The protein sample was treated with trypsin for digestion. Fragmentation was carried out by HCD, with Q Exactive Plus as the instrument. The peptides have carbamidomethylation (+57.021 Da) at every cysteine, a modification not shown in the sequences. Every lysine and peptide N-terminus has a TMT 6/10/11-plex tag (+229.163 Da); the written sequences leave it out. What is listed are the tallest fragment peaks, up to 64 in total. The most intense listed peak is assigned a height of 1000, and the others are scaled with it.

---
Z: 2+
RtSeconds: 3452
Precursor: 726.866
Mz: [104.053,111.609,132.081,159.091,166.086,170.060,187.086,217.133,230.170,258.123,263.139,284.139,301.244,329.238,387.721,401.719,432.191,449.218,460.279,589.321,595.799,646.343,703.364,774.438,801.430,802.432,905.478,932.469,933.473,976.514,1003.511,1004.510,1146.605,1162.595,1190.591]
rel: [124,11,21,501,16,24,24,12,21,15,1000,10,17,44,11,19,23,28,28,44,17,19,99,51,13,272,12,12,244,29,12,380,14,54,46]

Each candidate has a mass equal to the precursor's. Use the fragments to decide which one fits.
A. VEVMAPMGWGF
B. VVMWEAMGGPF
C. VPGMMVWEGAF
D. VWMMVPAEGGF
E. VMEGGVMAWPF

VMEGGVMAWPF (E).

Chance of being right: 99%
Peaks accounted for: 263.139: y2, 159.091: immonium W, 1004.510: b8, 802.432: b6, 933.473: b7, 104.053: immonium M, 703.364: b5, 1162.595: a9, 774.438: a6, 1190.591: b9, 329.238: b1, 589.321: b3, 976.514: a8, 449.218: y3, 460.279: b2, 230.170: tag ion, 646.343: b4, 301.244: a1, 166.086: y1, 258.123: AW internal, 905.478: a7, 284.139: WP internal